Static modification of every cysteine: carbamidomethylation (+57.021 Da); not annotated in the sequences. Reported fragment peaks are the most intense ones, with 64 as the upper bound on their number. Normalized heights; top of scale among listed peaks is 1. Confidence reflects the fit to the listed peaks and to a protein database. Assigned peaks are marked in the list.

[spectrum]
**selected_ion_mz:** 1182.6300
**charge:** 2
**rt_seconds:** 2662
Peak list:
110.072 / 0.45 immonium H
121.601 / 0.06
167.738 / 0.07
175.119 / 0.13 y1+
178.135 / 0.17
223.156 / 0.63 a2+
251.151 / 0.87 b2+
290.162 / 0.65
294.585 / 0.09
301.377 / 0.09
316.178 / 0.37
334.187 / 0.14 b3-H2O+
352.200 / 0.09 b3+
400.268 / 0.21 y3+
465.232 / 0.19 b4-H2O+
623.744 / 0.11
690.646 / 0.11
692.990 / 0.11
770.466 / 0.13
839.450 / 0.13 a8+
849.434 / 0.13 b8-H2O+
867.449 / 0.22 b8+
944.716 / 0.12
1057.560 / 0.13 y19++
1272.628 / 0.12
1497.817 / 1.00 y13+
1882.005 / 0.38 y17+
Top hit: HITMPTSVPQQQVFGLAEPKR (prob. 90%)
PTMs: none
Chemical formula: C105H170N30O30S
Mass error: +1.5 ppm
Source protein: Spermatogenesis-associated protein 13 (SPATA13, Q96N96)
Residues whose order the peaks leave open: H1-I2, P5-V8, P9-E18, P19-K20

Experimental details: Source organism: Homo sapiens. Protein cleavage by trypsin. Fragmented using HCD.